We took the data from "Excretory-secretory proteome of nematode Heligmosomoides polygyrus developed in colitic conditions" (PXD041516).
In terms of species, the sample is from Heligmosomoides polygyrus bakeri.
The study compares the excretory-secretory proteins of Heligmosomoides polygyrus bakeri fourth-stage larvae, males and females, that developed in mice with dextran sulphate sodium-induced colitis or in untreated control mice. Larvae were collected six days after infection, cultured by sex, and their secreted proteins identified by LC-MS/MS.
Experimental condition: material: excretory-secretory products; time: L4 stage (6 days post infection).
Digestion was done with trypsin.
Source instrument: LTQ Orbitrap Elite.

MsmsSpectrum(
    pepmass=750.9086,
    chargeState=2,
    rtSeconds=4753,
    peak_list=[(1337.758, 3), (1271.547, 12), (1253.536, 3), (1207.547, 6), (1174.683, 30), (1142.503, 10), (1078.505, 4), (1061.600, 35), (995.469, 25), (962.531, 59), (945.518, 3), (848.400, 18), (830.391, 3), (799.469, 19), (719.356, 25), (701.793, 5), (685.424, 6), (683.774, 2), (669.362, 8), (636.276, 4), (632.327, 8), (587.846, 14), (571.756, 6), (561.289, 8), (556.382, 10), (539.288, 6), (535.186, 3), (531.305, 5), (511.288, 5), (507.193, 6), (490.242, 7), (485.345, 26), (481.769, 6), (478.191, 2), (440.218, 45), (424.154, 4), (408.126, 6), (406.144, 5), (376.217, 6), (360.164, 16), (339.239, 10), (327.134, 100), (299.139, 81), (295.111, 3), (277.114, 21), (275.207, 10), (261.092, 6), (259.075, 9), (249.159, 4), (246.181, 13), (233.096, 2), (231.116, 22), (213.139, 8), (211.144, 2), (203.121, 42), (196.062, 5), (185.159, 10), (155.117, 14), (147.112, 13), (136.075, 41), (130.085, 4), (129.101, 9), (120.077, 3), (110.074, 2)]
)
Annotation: 147.112 is y1, 275.207 is y2, 485.345 is y4, 556.382 is y5, 685.424 is y6, 799.469 is y7, 962.531 is y8, 481.769 is y8(2+), 1061.600 is y9, 531.305 is y9(2+), 1174.683 is y10, 587.846 is y10(2+), 1337.758 is y11, 327.134 is b2, 440.218 is b3, 539.288 is b4, 129.101 is y1-H2O, 130.085 is y1-NH3, 299.139 is a2, 211.144 is PI internal, 339.239 is PIK internal, 478.191 is YNEA internal, 136.075 is Y immonium
Candidate sequences:
1. YYLVYNEAPIKK	99%
Mods: none; Elemental formula: C73H109N15O19; Monoisotopic mass: 1499.8024 Da; Mass error: +0.2 ppm; Matched intensity: 59%; Backbone bonds with an ion: 10 of 11; Precursor neutral mass: 1499.803 Da; Order not shown by the fragments: P9-I10
Likely co-fragmented peptide: VMEM[+15.9949]FESAAEDVK (2+, m/z 751.33): 231.116 is b2, 246.181 is y2, 507.193 is b4, 561.289 is y5, 632.327 is y6, 719.356 is y7, 848.400 is y8, 995.469 is y9, 1142.503 is y10, 1271.547 is y11